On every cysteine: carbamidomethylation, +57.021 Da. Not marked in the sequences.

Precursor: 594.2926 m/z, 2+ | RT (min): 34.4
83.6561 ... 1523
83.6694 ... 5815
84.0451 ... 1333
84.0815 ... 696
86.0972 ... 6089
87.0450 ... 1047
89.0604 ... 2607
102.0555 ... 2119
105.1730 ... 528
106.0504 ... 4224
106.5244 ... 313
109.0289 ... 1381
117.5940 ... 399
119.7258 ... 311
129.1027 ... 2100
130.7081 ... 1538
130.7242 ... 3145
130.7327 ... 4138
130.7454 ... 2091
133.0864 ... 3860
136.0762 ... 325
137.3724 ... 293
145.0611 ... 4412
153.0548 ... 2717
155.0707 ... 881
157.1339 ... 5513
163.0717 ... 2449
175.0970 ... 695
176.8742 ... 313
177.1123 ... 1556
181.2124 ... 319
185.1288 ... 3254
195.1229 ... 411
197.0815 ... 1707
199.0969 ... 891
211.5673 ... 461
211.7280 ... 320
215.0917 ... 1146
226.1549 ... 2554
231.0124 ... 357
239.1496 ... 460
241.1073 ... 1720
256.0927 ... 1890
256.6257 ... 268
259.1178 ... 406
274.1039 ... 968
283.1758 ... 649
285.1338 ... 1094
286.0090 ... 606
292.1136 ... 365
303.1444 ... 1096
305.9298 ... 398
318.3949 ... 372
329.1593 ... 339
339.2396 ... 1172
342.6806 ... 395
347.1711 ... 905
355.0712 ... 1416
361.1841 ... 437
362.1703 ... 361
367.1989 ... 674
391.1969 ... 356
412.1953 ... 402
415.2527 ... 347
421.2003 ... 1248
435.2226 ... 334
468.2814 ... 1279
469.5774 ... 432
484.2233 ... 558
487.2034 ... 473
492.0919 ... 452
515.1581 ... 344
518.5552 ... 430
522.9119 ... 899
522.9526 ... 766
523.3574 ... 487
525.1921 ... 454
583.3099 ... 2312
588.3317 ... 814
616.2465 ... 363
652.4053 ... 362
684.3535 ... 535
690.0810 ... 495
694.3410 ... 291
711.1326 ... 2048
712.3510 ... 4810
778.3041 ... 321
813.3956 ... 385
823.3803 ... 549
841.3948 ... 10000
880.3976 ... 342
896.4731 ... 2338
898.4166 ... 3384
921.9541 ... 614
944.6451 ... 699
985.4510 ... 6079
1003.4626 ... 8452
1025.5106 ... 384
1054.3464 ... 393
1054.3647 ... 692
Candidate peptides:
- LAPKIEDEEGS (firm)
Modified residues: none | Formula: C50H82N12O21 | Theoretical neutral mass: 1186.5717 Da | Error: -0.9 ppm | Bonds covered: 7 of 10 | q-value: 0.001 | Observed mass: 1186.571 Da
Explained peaks: 1003.46 y9 | 86.10 L/I immonium | 985.45 y9-H2O | 157.13 a2 | 712.35 internal-PKIEDE | 145.06 y2-H2O | 106.05 y1 | 185.13 b2 | 163.07 y2 | 896.47 b8 | 583.31 internal-PKIED | 102.06 E immonium | 84.05 E-H2O immonium | 468.28 internal-PKIE | 339.24 internal-PKI | 274.10 y3-H2O | 84.08 K-NH3 immonium | 523.36 b5 | 487.20 internal-IEDE | 1025.51 b9 | 292.11 y3 | 652.41 b6 | 778.30 y7

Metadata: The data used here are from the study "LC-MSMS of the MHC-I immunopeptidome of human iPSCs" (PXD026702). Taxonomy: Homo sapiens. The study profiles MHC class I-presented peptides of human induced pluripotent stem cells to find pluripotency-associated peptides that could serve as shared tumor-specific antigens. Three iPSC lines were analysed either untreated or after interferon gamma treatment to raise MHC-I levels, each in two technical injections. The sample: strain: Fibro-iPSC; material: cells; treatment: untreated; extract: MHC class I immunoprecipitation (W6/32). These are peptides measured without any protease digest. Spectra were acquired on Q Exactive HF.